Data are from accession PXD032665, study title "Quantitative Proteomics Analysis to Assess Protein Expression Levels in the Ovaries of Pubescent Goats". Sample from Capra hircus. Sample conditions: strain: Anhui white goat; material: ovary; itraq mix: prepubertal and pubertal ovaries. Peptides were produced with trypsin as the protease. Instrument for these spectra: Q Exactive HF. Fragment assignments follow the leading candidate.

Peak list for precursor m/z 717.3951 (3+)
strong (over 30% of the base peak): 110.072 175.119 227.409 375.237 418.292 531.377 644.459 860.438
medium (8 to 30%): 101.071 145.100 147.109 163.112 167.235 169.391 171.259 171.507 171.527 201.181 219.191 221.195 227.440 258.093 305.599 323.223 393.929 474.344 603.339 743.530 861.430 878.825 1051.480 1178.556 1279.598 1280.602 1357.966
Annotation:
175.119,y1
375.237,y3
603.339,y5
860.438,y7
1178.556,y11
1279.598,y12
418.292,b1
531.377,b2
644.459,b3
743.530,b4
258.093,int. PC(+57.02)
101.071,Q immonium
1280.602,y12 13C
Suggested sequence: (+304.21)-LLLVQTGSSSPC(+57.02)LDLSR
Probability correct: 0.99
PTMs: an iTRAQ 8-plex tag on the N-terminus and carbamidomethylation on C12
Calculated mass: 2149.1720 Da
Bonds covered: 10 of 16
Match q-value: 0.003
Residues whose order the peaks leave open: G7-S10, P11-C12, L13-D14, L15-S16